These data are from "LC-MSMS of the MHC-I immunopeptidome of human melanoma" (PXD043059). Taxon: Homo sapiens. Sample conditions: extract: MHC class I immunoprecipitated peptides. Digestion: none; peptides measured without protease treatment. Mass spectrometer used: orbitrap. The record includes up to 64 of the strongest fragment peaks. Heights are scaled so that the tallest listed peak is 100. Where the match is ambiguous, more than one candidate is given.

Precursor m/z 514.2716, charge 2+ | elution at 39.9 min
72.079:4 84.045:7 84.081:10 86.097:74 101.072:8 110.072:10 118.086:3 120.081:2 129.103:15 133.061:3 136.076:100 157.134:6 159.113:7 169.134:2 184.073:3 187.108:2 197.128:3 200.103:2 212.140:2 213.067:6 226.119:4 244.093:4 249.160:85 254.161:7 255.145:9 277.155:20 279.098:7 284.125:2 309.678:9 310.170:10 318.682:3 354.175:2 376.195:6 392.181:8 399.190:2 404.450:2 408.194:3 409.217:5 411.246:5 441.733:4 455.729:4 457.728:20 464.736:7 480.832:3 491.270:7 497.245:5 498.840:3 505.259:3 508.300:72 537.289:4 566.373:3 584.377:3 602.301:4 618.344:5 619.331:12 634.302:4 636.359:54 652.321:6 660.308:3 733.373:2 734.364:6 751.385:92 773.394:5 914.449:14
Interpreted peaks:
72.079  imm(V)
84.045  imm(Q-NH3)
86.097  imm(L/I)
101.072  imm(Q)
110.072  imm(H)
118.086  y1
136.076  imm(Y)
226.119  internal-QP
244.093  internal-DQ
249.160  a2
254.161  internal-PR
255.145  y2
277.155  b2
279.098  internal-YD
310.170  y5-NH3²⁺
318.682  y5²⁺
376.195  y6²⁺
392.181  b3
411.246  y3
455.729  b7²⁺
457.728  y7²⁺
491.270  y4-NH3
497.245  internal-DQPR
508.300  y4
619.331  y5-NH3
636.359  y5
733.373  y6-H2O
734.364  y6-NH3
751.385  y6
773.394  b6
914.449  y7
First choice: LYDQPRHV
Match confidence: 99%
PTMs: none
Chemical formula: C46H70N14O13
Calculated monoisotopic mass: 1026.5247 Da
Matched intensity: 83%
Cleavages seen: 7 of 7
Protein match: Mediator of RNA polymerase II transcription subunit 12 (MED12, Q93074)
Residues: 725-732
Taxon: Homo sapiens
Precursor neutral mass: 1026.529 Da